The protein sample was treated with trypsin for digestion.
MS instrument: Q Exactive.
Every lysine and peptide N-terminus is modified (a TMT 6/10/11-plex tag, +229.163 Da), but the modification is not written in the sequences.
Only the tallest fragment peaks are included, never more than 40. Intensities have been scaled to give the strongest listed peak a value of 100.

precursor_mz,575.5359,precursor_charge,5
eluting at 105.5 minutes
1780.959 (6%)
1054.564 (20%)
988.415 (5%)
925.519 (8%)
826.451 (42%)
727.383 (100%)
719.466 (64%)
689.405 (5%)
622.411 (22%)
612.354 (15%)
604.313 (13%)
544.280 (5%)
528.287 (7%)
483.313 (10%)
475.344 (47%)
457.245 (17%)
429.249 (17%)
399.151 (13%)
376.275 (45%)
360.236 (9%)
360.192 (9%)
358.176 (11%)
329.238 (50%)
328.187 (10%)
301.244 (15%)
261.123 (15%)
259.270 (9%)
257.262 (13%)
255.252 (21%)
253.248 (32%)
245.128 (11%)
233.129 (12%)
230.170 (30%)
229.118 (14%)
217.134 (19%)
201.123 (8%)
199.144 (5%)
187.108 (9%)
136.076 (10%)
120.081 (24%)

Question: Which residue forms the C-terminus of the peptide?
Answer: Lysine, K.

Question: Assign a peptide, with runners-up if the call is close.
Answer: {"VPGEDVVEVVVSPPYVFLPFVK": "near certain, 99%"}

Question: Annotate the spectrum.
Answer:
ion	m/z
y1	376.275
y2	475.344
y3	622.411
y4	719.466
y4++	360.236
b1	329.238
b3	483.313
b4	612.354
b5	727.383
b6	826.451
b7	925.519
b8	1054.564
a1	301.244
int VS	187.108
int VV	199.144
int VE-CO	201.123
int PF-CO	217.134
int VE	229.118
int PY-CO	233.129
int PF	245.128
int PY	261.123
int VVE	328.187
int PPY	358.176
int PYV	360.192
int PGED	399.151
int PPYV	457.245
int PPYVF	604.313
immonium F	120.081
immonium Y	136.076
tag ion	230.170

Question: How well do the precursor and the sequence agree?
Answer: Compared with the calculated m/z (575.5352), the error amounts to +1.2 ppm.